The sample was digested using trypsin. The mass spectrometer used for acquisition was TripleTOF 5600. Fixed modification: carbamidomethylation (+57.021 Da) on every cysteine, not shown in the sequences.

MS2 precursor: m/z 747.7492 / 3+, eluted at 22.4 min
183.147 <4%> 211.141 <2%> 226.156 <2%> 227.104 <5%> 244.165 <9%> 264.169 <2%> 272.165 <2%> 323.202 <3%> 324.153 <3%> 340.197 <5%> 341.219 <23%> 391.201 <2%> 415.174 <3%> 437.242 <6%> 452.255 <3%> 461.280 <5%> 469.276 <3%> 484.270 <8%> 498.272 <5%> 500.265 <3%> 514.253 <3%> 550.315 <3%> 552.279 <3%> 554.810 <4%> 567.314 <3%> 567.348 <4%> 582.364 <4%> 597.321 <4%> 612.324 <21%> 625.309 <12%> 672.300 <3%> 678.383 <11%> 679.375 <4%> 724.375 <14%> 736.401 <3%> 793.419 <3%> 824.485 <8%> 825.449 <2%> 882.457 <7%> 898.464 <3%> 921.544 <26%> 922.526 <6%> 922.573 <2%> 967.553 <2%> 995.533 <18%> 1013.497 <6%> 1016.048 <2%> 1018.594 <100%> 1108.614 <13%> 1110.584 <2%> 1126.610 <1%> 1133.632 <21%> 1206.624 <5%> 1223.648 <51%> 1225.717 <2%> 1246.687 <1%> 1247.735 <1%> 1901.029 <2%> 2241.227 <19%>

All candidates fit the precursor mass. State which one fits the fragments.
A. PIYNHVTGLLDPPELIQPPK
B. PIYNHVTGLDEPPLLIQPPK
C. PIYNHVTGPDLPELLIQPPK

(A)
Matched fragment ions of the b and y series: 23 for A, 13 for B and 10 for C.

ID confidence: almost certain
Annotated peaks: y9+ at 1018.594, b11+ at 1223.648, y8+ at 921.544, y3+ at 341.219, b11++ at 612.324, y10+ at 1133.632, precursor+ at 2241.227, b9+ at 995.533, b6+ at 724.375, b10+ at 1108.614, b5+ at 625.309, internal PPELIQ at 678.383, y2+ at 244.165, y7+ at 824.485, b8+ at 882.457, internal PPEL at 437.242, b9++ at 498.272, y8++ at 461.280, internal PE at 227.104, b11-NH3+ at 1206.624, a2+ at 183.147, y5+ at 582.364, b10++ at 554.810, internal PPE at 324.153, y4-NH3+ at 452.255, y4+ at 469.276, y10++ at 567.314, internal YNH at 415.174, internal IYN at 391.201, b17+ at 1901.029, b2+ at 211.141, y2-H2O+ at 226.156, y18++ at 1016.048, y11+ at 1246.687